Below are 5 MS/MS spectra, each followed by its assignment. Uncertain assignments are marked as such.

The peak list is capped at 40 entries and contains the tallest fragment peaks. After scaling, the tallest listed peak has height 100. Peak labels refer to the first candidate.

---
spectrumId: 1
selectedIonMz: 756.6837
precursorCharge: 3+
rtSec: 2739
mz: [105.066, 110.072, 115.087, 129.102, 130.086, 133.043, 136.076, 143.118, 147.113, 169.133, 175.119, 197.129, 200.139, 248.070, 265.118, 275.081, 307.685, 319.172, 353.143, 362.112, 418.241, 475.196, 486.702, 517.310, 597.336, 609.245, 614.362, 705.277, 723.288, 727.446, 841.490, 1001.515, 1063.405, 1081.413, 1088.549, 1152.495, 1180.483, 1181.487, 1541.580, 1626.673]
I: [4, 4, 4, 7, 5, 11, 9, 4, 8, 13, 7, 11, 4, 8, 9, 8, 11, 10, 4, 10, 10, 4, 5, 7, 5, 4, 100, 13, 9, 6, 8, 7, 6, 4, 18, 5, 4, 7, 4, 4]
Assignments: y1 175.12, y3 319.17, y4 418.24, y5 517.31, y6 614.36, y6(2+) 307.69, y7 727.45, y8 841.49, y9 1001.52, y10 1088.55, b4 609.25, b5 723.29, b8 1081.41, b9 1180.48, b12 1541.58, y6-17 597.34, b5-18 705.28, b5-18(2+) 353.14, b8-18 1063.41, a2 265.12, a9 1152.50, int PV-28 169.13, int PV 197.13, int SC(+57.02) 248.07, int C(+57.02)N 275.08, int SC(+57.02)N 362.11, int SC(+57.02)NI 475.20, Imm-C(cam) 133.04, Imm-Y 136.08
First choice: EYC(+57.02)RNPC(+57.02)TVSC(+57.02)NIPVVSGR (confidence 0.99)

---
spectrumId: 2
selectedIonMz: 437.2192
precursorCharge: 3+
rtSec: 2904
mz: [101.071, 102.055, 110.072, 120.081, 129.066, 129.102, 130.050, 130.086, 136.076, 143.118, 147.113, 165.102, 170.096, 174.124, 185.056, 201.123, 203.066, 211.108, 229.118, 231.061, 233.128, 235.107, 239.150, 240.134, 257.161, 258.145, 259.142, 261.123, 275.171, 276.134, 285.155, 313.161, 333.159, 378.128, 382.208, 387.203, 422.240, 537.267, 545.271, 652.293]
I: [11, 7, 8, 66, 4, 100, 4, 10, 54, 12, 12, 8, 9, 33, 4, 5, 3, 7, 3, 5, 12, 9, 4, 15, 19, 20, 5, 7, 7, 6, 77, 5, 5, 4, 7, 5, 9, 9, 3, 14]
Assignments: y1 147.11, y2 275.17, y3 422.24, y4 537.27, y5 652.29, b2 285.16, b3 382.21, b4 545.27, y1-17 130.09, y2-17 258.15, a1 129.10, a2 257.16, int LD-28 201.12, int DD-28 203.07, int LD 229.12, int DD 231.06, int PY-28 233.13, int PY 261.12, int FQ 276.13, int DDF 378.13, Imm-Q 101.07, Imm-F 120.08, Imm-Y 136.08
First choice: (+57.02)-VQPYLDDFQK (confidence 0.75)

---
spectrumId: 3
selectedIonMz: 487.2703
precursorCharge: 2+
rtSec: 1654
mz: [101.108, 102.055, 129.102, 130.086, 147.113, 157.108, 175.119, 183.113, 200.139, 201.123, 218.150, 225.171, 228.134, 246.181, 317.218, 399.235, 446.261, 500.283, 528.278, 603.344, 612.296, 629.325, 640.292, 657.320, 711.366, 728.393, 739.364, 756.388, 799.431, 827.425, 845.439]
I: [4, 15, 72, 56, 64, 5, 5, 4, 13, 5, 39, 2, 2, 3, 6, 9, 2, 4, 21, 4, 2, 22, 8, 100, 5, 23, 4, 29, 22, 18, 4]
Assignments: y1 147.11, y2 246.18, y3 317.22, y4 446.26, y8 845.44, b5 528.28, b6 657.32, b8 827.43, y1-18 129.10, y1-17 130.09, b6-17 640.29, a1 101.11, a5 500.28, a6 629.33, a8 799.43, Imm-E 102.06
First choice: KEAAQEAVK (confidence 0.85); KAEAQEAVK (confidence 0.10)
Two adjacent residues could be the other way round.

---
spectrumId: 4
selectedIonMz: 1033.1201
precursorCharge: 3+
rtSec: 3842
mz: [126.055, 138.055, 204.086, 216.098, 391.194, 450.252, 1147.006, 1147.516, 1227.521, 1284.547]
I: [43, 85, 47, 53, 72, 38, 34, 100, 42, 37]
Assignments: y3 391.19, y19(2+) 1147.52, y20(2+) 1227.52, y21(2+) 1284.55, b2 216.10
First choice: TNTNVNC(+57.02)PIEC(+57.02)FMPLDVQ(+0.98)ADRDDSRE (confidence 0.35); TNTNVN(+0.98)C(+57.02)PIEC(+57.02)FMPLDVQADRDDSRE (confidence 0.10); TNTNVNC(+57.02)PIEC(+57.02)FMPLDVQADRDDSRE with an M+1 precursor (confidence 0.05)

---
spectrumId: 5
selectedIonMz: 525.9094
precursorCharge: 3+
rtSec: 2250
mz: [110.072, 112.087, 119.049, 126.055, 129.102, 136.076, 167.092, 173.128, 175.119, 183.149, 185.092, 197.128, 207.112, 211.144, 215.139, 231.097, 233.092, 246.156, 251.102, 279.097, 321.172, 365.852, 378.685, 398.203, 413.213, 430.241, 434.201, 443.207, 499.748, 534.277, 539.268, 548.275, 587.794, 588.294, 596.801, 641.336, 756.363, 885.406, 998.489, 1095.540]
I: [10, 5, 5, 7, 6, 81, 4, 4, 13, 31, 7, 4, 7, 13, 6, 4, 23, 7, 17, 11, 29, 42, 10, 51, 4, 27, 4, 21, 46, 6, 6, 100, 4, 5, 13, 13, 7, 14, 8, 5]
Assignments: no ion series assigned
First choice: no reliable match

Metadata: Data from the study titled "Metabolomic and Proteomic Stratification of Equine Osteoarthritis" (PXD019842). Origin (species): Equus caballus. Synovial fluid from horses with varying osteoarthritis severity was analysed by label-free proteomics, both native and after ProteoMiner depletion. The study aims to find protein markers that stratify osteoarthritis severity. enzyme=trypsin. Measurements were performed with Q Exactive as the instrument.